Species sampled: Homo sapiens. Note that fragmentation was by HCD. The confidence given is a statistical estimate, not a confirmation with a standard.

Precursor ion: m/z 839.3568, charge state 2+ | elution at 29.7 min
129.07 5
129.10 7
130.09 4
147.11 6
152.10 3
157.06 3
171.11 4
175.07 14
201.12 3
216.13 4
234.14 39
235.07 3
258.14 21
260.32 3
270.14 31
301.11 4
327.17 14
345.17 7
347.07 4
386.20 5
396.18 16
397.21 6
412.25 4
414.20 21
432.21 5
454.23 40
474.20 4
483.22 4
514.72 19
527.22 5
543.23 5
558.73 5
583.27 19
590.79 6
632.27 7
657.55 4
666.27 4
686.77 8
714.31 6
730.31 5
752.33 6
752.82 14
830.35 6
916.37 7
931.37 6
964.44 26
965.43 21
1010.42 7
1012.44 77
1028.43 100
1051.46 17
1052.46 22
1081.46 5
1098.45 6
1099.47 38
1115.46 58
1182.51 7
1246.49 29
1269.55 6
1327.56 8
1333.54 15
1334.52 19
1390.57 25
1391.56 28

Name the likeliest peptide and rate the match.
SSLGSMSPSNM[Oxidation]EGYSK (99%)

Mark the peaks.
1028.43 -> y9, 1115.46 -> y10, 454.23 -> y4, 234.14 -> y2, 270.14 -> b3-H2O, 1246.49 -> y11, 1391.56 -> y13 iso1, 964.44 -> y9-CH4SO, 1390.57 -> y13, 258.14 -> internal-SLG, 414.20 -> b5-H2O, 514.72 -> y9 2+, 583.27 -> y5, 1333.54 -> y12, 175.07 -> b2, 327.17 -> b4-H2O, 686.77 -> y13-H2O 2+, 129.10 -> y1-H2O, 632.27 -> b7-H2O, 1010.42 -> y9-H2O, 345.17 -> b4, 147.11 -> y1, 752.33 -> y14 2+, 1098.45 -> y10-NH3, 931.37 -> y8, 397.21 -> y3, 830.35 -> parent-H2O 2+, 432.21 -> b5, 730.31 -> y6, 130.09 -> y1-NH3, 171.11 -> internal-LG, 216.13 -> y2-H2O, 157.06 -> b2-H2O, 201.12 -> internal-SL

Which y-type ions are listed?
y1, y2, y3, y4, y5, y6, y8, y9, y10, y11, y12, y13 and y14.

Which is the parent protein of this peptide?
Coxsackievirus and adenovirus receptor (CXADR, P78310), residues 300 to 315.